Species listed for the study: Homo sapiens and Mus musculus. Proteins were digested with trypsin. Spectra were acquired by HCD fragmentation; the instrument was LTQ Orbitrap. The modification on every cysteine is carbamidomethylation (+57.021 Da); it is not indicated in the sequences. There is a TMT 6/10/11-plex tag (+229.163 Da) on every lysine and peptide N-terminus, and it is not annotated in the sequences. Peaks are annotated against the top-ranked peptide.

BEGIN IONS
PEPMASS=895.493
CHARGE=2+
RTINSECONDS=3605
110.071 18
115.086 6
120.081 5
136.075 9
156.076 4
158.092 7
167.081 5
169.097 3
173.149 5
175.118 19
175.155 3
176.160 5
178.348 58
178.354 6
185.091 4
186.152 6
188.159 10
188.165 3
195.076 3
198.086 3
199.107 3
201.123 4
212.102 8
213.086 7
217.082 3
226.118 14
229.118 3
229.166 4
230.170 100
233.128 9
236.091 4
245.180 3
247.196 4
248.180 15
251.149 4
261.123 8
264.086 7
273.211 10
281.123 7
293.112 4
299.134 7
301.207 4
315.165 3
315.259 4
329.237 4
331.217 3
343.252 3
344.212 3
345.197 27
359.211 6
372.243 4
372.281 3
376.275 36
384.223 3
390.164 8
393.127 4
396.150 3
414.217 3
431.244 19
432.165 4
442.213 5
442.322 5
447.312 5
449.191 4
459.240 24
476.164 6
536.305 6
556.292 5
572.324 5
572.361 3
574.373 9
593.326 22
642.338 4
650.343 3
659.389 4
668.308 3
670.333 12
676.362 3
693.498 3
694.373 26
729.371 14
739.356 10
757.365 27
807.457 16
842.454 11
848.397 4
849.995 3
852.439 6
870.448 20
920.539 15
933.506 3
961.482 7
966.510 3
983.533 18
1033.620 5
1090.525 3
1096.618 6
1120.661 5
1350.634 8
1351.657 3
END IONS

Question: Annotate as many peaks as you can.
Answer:
m/z 376.28: y1 +K
m/z 536.31: y2 +C
m/z 593.33: y3 +G
m/z 694.37: y4 +T
m/z 807.46: y5 +L
m/z 920.54: y6 +L
m/z 1033.62: y7 +I
m/z 1120.66: y8 +S
m/z 345.20: b1 +D
m/z 459.24: b2 +N
m/z 556.29: b3 +P
m/z 670.33: b4 +N
m/z 757.37: b5 +S
m/z 870.45: b6 +I
m/z 983.53: b7 +L
m/z 1096.62: b8 +L
m/z 676.36: y4-H2O
m/z 442.21: b2-NH3
m/z 739.36: b5-H2O
m/z 852.44: b6-H2O
m/z 966.51: b7-NH3
m/z 431.24: a2
m/z 642.34: a4
m/z 729.37: a5
m/z 842.45: a6
m/z 281.12: PNS-H2O internal
m/z 299.13: PNS internal
m/z 315.17: NSI internal
m/z 230.17: cleaved tag

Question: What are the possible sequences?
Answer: DNPNSILLTGCK
Probability: 99%
Competing matches: none

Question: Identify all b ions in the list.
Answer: b1, b2, b3, b4, b5, b6, b7 and b8.